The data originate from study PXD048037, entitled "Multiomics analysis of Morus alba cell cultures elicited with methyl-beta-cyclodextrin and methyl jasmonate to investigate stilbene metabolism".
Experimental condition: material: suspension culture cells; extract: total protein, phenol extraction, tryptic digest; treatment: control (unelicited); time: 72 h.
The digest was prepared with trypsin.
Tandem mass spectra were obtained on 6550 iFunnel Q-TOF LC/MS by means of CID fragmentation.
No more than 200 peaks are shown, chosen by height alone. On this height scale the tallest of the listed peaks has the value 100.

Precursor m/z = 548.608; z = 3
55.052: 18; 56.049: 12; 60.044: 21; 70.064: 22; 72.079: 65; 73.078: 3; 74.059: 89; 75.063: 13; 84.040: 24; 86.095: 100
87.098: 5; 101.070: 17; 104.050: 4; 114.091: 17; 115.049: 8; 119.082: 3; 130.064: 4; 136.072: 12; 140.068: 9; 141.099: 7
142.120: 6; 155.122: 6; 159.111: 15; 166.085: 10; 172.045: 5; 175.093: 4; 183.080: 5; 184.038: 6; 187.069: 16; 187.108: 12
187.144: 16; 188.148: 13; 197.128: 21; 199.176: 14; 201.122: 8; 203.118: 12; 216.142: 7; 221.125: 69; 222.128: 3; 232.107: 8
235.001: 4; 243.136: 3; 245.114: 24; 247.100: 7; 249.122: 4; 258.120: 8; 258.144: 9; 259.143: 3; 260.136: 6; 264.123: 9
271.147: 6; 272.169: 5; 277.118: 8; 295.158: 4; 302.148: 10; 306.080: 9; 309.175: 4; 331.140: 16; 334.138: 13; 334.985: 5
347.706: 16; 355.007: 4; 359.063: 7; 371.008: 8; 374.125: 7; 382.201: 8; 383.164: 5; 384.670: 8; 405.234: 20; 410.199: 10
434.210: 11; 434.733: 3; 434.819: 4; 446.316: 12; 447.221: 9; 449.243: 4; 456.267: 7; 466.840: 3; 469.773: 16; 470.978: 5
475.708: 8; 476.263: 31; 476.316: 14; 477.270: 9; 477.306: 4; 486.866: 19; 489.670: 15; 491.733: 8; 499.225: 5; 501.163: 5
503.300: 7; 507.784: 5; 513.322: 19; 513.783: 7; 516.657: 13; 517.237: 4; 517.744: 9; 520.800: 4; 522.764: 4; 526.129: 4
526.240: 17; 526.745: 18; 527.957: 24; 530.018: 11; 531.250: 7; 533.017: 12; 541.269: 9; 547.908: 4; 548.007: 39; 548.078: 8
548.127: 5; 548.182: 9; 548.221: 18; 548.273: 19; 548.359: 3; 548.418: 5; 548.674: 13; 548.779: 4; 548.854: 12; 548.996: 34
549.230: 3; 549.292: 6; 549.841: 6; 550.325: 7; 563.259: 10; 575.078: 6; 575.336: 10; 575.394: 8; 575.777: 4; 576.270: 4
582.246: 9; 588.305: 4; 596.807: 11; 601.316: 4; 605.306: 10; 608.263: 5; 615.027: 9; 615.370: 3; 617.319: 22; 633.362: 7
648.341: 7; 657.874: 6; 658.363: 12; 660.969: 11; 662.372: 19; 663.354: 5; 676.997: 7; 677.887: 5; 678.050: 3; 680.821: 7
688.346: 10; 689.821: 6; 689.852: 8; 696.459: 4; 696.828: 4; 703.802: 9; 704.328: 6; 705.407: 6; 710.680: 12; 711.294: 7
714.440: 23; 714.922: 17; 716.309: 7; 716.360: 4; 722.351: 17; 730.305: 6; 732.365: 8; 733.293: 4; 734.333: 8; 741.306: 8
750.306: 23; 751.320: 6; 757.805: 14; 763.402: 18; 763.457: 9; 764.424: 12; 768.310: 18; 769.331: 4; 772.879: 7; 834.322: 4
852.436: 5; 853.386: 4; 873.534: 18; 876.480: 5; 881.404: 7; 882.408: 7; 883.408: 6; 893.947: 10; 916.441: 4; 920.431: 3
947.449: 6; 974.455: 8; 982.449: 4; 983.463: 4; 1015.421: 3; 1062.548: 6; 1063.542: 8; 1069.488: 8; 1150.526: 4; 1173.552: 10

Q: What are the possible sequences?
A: TFGEFGELTSVAVMR, almost certain

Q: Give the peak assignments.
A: 405.234 y3 +VMR, 203.118 y3^2+, 476.263 y4 +A, 575.336 y5 +V, 662.372 y6 +S, 763.402 y7 +T, 876.480 y8 +L, 1062.548 y10 +GE, 605.306 y11^2+ +F, 249.122 b2 +TF, 582.246 b5 +GEF, 768.310 b7 +GE, 881.404 b8 +L, 982.449 b9 +T, 1069.488 b10 +S, 596.807 y11-NH3^2+, 750.306 b7-H2O, 1150.526 b11-H2O, 74.059 a1, 221.125 a2, 258.144 internal SVA, 334.138 internal FGE, 447.221 internal FGEL, 60.044 S immonium, 72.079 V immonium, 86.095 L/I immonium, 104.050 M immonium, 75.063 a1 M+1, 87.098 L/I immonium M+1, 222.128 a2 M+1, 477.270 y4 M+1, 882.408 b8 M+1, 883.408 b8 M+2

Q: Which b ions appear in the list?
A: b2, b5, b7, b8, b9 and b10.

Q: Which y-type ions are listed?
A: y3, y4, y5, y6, y7, y8, y10 and y11.

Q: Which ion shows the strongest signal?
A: The m/z 86.095 peak is L/I immonium, meaning the immonium ion of leucine or isoleucine.

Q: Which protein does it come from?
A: Polyadenylate-binding protein (L484_027495, W9RY32, Morus notabilis), residues 228 to 242.